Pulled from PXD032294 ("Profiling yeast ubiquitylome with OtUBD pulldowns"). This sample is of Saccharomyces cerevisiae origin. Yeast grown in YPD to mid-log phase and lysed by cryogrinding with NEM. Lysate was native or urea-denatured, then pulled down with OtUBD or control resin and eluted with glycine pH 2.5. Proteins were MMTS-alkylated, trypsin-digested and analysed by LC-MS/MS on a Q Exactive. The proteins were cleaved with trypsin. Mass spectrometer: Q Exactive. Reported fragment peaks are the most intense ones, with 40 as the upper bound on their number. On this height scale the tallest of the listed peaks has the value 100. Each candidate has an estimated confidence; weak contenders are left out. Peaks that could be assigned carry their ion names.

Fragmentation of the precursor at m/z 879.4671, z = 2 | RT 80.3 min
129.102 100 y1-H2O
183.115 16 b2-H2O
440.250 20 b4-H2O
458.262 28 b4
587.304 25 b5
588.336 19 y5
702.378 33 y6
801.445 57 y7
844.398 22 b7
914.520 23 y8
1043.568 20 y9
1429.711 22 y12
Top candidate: LSKEEQELVNEQLAK
Posterior probability: 99%
Lower-ranked matches: none in contention
Chemical formula: C75H128N20O28
Precursor error: -0.6 ppm
Intensity explained: 100%
Protein: eIF-2-alpha kinase activator GCN1 (GCN1, P33892)
Position in protein: 788-802
Measured neutral mass: 1756.920 Da
Stretches of unproven order: L1-K3, E11-K15